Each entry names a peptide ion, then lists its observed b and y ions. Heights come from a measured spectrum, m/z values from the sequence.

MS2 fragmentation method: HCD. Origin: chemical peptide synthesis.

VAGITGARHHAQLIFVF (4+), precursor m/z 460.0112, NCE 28
#1 166.086 : 74 = y(1)
#2 171.113 : 9 = b(2)
#3 228.134 : 2 = b(3)
#4 265.155 : 4 = y(2)
#5 341.218 : 1 = b(4)
#6 400.551 : 5 = b(12)^3
#7 438.246 : 9 = b(13)^3
#8 500.775 : 4 = b(10)^2
#9 536.294 : 10 = b(11)^2
#10 537.304 : 2 = y(14)^3
#11 600.323 : 49 = b(12)^2
#12 634.357 : 1 = y(10)^2
#13 656.865 : 100 = b(13)^2
#14 713.407 : 58 = b(14)^2
#15 786.942 : 15 = b(15)^2
#16 805.452 : 1 = y(14)^2
#17 863.485 : 3 = b(9)
#18 1000.544 : 2 = b(10)
#19 1071.581 : 2 = b(11)

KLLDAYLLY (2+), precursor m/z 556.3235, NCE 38
#1 182.081 : 100 = y(1)
#2 242.186 : 4 = b(2)
#3 295.165 : 26 = y(2)
#4 355.270 : 14 = b(3)
#5 470.297 : 15 = b(4)
#6 541.334 : 24 = b(5)
#7 704.398 : 79 = b(6)
#8 817.482 : 57 = b(7)
#9 930.566 : 8 = b(8)

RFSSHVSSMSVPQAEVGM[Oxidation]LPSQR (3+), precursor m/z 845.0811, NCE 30
#1 175.119 : 8 = y(1)
#2 357.688 : 10 = b(6)^2
#3 401.204 : 9 = b(7)^2
#4 444.720 : 27 = b(8)^2
#5 487.262 : 41 = y(4)
#6 510.240 : 8 = b(9)^2
#7 553.756 : 52 = b(10)^2
#8 603.290 : 8 = b(11)^2
#9 664.835 : 100 = y(12)^2
#10 714.368 : 9 = b(6)
#11 714.369 : 9 = y(13)^2
#12 715.846 : 6 = b(13)^2
#13 804.403 : 61 = y(7)
#14 815.886 : 10 = b(15)^2
#15 903.472 : 21 = y(8)
#16 1019.473 : 7 = b(9)
#17 1032.514 : 19 = y(9)
#18 1103.551 : 41 = y(10)
#19 1106.505 : 9 = b(10)
#20 1205.573 : 84 = b(11)
#21 1328.663 : 71 = y(12)

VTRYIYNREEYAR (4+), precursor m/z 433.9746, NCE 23
#1 175.119 : 1 = y(1)
#2 179.116 : 1 = b(3)^2
#3 201.123 : 1 = b(2)
#4 205.113 : 1 = y(3)^2
#5 246.156 : 1 = y(2)
#6 260.648 : 1 = b(4)^2
#7 313.154 : 1 = y(7)^3
#8 317.190 : 1 = b(5)^2
#9 356.198 : 1 = b(8)^3
#10 357.224 : 1 = b(3)
#11 367.509 : 2 = y(8)^3
#12 398.721 : 1 = b(6)^2
#13 399.212 : 1 = b(9)^3
#14 405.204 : 1 = y(9)^3
#15 409.219 : 1 = y(3)
#16 469.228 : 12 = y(7)^2
#17 511.592 : 10 = y(11)^3
#18 520.288 : 3 = b(4)
#19 538.262 : 1 = y(4)
#20 545.274 : 100 = y(12)^3
#21 550.760 : 29 = y(8)^2
#22 598.315 : 1 = b(9)^2
#23 607.302 : 1 = y(9)^2
#24 633.372 : 2 = b(5)
#25 662.836 : 1 = b(10)^2
#26 667.305 : 1 = y(5)
#27 688.833 : 1 = y(10)^2

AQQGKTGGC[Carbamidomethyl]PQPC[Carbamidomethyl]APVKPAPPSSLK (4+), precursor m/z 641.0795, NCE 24
#1 147.113 : 1 = y(1)
#2 200.103 : 48 = b(2)
#3 314.687 : 1 = y(6)^2
#4 328.162 : 10 = b(3)
#5 385.183 : 1 = b(4)
#6 398.732 : 4 = y(8)^2
#7 444.703 : 13 = b(9)^2
#8 462.779 : 1 = y(9)^2
#9 483.603 : 7 = y(14)^3
#10 493.230 : 3 = b(10)^2
#11 513.278 : 1 = b(5)
#12 557.259 : 16 = b(11)^2
#13 558.640 : 56 = y(16)^3
#14 560.840 : 2 = y(11)^2
#15 596.358 : 1 = y(12)^2
#16 611.983 : 2 = y(17)^3
#17 614.326 : 1 = b(6)
#18 676.374 : 2 = y(13)^2
#19 683.680 : 2 = y(20)^3
#20 699.404 : 1 = y(7)
#21 721.319 : 1 = b(14)^2
#22 724.900 : 93 = y(14)^2
#23 728.369 : 2 = b(8)
#24 745.385 : 36 = y(22)^3
#25 788.072 : 100 = y(23)^3
#26 796.456 : 6 = y(8)
#27 830.758 : 1 = y(24)^3
#28 837.456 : 48 = y(16)^2
#29 888.399 : 20 = b(9)
#30 917.471 : 1 = y(17)^2
#31 924.551 : 1 = y(9)
#32 974.493 : 1 = y(19)^2
#33 1025.016 : 1 = y(20)^2
#34 1113.511 : 2 = b(11)
#35 1120.672 : 1 = y(11)
#36 1191.710 : 1 = y(12)
#37 1448.793 : 1 = y(14)

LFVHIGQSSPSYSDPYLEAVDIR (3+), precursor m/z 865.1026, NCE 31
#1 175.119 : 10 = y(1)
#2 202.119 : 2 = y(3)^2
#3 261.160 : 7 = b(2)
#4 288.203 : 99 = y(2)
#5 360.228 : 1 = b(3)
#6 398.229 : 1 = b(7)^2
#7 403.230 : 15 = y(3)
#8 408.235 : 1 = y(7)^2
#9 441.745 : 1 = b(8)^2
#10 485.261 : 2 = b(9)^2
#11 497.287 : 24 = b(4)
#12 502.298 : 13 = y(4)
#13 533.788 : 1 = b(10)^2
#14 538.293 : 40 = y(9)^2
#15 573.336 : 38 = y(5)
#16 577.304 : 4 = b(11)^2
#17 595.806 : 3 = y(10)^2
#18 610.371 : 24 = b(5)
#19 658.835 : 1 = b(12)^2
#20 667.393 : 6 = b(6)
#21 702.378 : 60 = y(6)
#22 759.865 : 4 = b(14)^2
#23 795.451 : 16 = b(7)
#24 808.391 : 3 = b(15)^2
#25 812.896 : 5 = y(14)^2
#26 815.462 : 51 = y(7)
#27 882.483 : 10 = b(8)
#28 889.923 : 1 = b(16)^2
#29 969.515 : 24 = b(9)
#30 978.525 : 22 = y(8)
#31 1075.578 : 100 = y(9)
#32 1153.600 : 13 = b(11)
#33 1190.605 : 15 = y(10)
#34 1277.637 : 18 = y(11)
#35 1316.663 : 4 = b(12)
#36 1403.695 : 5 = b(13)
#37 1440.701 : 3 = y(12)
#38 1518.722 : 22 = b(14)
#39 1527.733 : 3 = y(13)
#40 1624.785 : 2 = y(14)

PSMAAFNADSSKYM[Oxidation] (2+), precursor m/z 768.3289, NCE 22
#1 166.053 : 37 = y(1)
#2 185.092 : 36 = b(2)
#3 316.133 : 48 = b(3)
#4 329.117 : 81 = y(2)
#5 387.170 : 89 = b(4)
#6 457.212 : 27 = y(3)
#7 458.207 : 100 = b(5)
#8 544.244 : 22 = y(4)
#9 575.248 : 2 = y(10)^2
#10 604.274 : 5 = b(12)^2
#11 605.275 : 60 = b(6)
#12 610.766 : 3 = y(11)^2
#13 631.276 : 50 = y(5)
#14 676.286 : 29 = y(12)^2
#15 685.806 : 48 = b(13)^2
#16 719.318 : 23 = b(7)
#17 719.802 : 13 = y(13)^2
#18 746.303 : 73 = y(6)
#19 790.355 : 22 = b(8)
#20 817.340 : 63 = y(7)
#21 905.382 : 26 = b(9)
#22 931.383 : 90 = y(8)
#23 992.414 : 7 = b(10)
#24 1078.451 : 91 = y(9)
#25 1079.446 : 32 = b(11)
#26 1149.488 : 56 = y(10)
#27 1207.541 : 25 = b(12)
#28 1220.525 : 32 = y(11)
#29 1351.566 : 13 = y(12)
#30 1370.604 : 11 = b(13)
#31 1438.598 : 9 = y(13)

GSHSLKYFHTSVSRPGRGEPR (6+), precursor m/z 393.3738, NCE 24
#1 145.061 : 4 = b(2)
#2 175.119 : 4 = y(1)
#3 272.172 : 24 = y(2)
#4 282.120 : 4 = b(3)
#5 305.669 : 2 = b(6)^2
#6 336.183 : 1 = y(6)^2
#7 337.853 : 5 = y(9)^3
#8 353.179 : 21 = b(9)^3
#9 369.152 : 6 = b(4)
#10 370.876 : 19 = y(10)^3
#11 384.709 : 32 = y(7)^2
#12 386.861 : 7 = b(10)^3
#13 387.201 : 7 = b(7)^2
#14 399.886 : 81 = y(11)^3
#15 433.569 : 100 = y(12)^3
#16 458.236 : 2 = y(4)
#17 460.735 : 7 = b(8)^2
#18 479.255 : 22 = y(13)^3
#19 482.236 : 5 = b(5)
#20 506.276 : 2 = y(9)^2
#21 528.278 : 14 = y(14)^3
#22 529.264 : 10 = b(9)^2
#23 582.633 : 5 = y(15)^3
#24 649.850 : 1 = y(12)^2

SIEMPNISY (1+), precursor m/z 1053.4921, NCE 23
#1 182.081 : 1 = y(1)
#2 201.123 : 1 = b(2)
#3 269.113 : 1 = y(2)
#4 330.166 : 7 = b(3)
#5 382.197 : 1 = y(3)
#6 461.206 : 5 = b(4)
#7 496.240 : 1 = y(4)
#8 558.259 : 2 = b(5)
#9 593.293 : 100 = y(5)
#10 672.302 : 8 = b(6)
#11 724.333 : 16 = y(6)
#12 785.386 : 38 = b(7)
#13 853.376 : 4 = y(7)
#14 872.418 : 11 = b(8)

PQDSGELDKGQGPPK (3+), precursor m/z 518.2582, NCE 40
#1 147.113 : 24 = y(1)
#2 171.113 : 7 = y(3)^2
#3 226.119 : 21 = b(2)
#4 244.166 : 56 = y(2)
#5 341.146 : 4 = b(3)
#6 341.218 : 60 = y(3)
#7 356.211 : 16 = y(7)^2
#8 398.240 : 53 = y(4)
#9 413.725 : 10 = y(8)^2
#10 470.267 : 18 = y(9)^2
#11 526.298 : 11 = y(5)
#12 534.788 : 5 = y(10)^2
#13 563.299 : 39 = y(11)^2
#14 583.320 : 67 = y(6)
#15 606.815 : 80 = y(12)^2
#16 664.328 : 100 = y(13)^2
#17 711.415 : 34 = y(7)
#18 728.357 : 7 = y(14)^2
#19 826.442 : 48 = y(8)
#20 939.526 : 26 = y(9)
#21 1068.568 : 5 = y(10)
#22 1125.590 : 6 = y(11)
#23 1212.622 : 4 = y(12)
#24 1327.649 : 5 = y(13)